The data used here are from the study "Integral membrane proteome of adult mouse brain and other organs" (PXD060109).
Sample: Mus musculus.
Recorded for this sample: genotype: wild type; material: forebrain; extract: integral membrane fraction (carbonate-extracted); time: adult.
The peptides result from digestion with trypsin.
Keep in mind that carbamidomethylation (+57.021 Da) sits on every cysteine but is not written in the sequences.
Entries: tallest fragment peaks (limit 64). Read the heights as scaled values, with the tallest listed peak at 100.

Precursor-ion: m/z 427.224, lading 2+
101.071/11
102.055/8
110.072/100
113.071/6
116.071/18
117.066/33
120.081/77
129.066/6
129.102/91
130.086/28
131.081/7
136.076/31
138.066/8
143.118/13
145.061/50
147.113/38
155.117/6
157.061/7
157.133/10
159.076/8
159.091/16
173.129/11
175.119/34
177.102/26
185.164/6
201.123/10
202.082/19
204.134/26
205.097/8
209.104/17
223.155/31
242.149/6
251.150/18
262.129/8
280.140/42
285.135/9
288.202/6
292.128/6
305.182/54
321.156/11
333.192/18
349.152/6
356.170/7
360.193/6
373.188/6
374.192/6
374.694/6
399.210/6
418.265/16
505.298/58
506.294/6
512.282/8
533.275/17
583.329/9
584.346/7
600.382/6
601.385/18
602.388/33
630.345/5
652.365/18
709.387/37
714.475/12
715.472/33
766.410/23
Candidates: {"SGGFSITGK": "secure"}
Modifications: none | Molecular formula: C37H60N10O13 | Monoisotopic mass: 852.4341 Da | Share of listed intensity explained: 47% | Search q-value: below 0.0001 | Species: Mus musculus | Measured neutral mass: 852.433 Da
Annotation:
147.113 y1
204.134 y2
305.182 y3
418.265 y4
505.298 y5
652.365 y6
709.387 y7
766.410 y8
145.061 b2
202.082 b3
349.152 b4
129.102 y1-H2O
130.086 y1-NH3
201.123 y4-NH3²⁺
117.066 a2
321.156 a4
292.128 int(GFS)
120.081 Imm-F